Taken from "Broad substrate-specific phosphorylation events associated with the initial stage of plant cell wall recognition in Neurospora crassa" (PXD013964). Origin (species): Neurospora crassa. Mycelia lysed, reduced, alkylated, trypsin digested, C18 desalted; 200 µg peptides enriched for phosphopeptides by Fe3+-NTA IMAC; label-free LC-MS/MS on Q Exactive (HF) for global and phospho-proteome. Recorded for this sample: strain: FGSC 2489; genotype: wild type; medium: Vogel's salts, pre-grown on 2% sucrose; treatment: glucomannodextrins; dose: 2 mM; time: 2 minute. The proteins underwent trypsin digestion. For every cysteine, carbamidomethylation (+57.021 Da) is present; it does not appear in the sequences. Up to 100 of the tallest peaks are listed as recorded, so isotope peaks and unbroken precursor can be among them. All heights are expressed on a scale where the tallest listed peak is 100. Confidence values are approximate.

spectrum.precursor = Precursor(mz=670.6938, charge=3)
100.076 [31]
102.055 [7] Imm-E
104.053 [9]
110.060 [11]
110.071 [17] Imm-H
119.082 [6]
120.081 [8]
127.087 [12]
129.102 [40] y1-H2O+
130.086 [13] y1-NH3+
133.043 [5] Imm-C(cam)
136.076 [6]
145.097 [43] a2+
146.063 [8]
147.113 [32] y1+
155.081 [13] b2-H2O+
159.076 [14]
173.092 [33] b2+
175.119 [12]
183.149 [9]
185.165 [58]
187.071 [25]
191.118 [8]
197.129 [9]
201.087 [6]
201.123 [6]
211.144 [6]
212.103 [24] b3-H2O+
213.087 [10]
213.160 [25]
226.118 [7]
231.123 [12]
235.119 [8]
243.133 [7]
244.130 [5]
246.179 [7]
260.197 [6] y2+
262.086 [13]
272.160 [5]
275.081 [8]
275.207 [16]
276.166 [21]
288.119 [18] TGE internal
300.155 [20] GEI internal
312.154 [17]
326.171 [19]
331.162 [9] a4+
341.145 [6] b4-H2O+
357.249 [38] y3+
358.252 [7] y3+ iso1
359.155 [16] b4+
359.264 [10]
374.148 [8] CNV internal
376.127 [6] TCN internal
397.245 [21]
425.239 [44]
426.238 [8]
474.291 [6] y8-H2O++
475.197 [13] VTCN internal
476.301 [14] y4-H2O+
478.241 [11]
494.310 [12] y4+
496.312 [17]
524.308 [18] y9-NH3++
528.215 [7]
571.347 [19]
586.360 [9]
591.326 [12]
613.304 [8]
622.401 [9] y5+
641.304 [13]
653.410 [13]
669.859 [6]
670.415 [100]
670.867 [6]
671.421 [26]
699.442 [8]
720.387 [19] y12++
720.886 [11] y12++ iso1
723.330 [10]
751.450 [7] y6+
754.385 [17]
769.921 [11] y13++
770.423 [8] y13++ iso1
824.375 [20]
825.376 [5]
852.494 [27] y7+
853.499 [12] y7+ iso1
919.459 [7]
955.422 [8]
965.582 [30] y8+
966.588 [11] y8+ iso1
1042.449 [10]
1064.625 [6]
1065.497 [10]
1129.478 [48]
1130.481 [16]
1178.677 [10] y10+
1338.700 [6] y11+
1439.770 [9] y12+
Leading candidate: ATGEIVTCNVITEKHPLK (99%)
Mods: only the fixed ones | Formula: C87H148N24O28S | Mass error: -1.0 ppm | Matched intensity: 39% | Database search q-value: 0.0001 | Protein match: 60S ribosomal protein L20 (NCU08389, V5IQT8) | Taxon: Neurospora crassa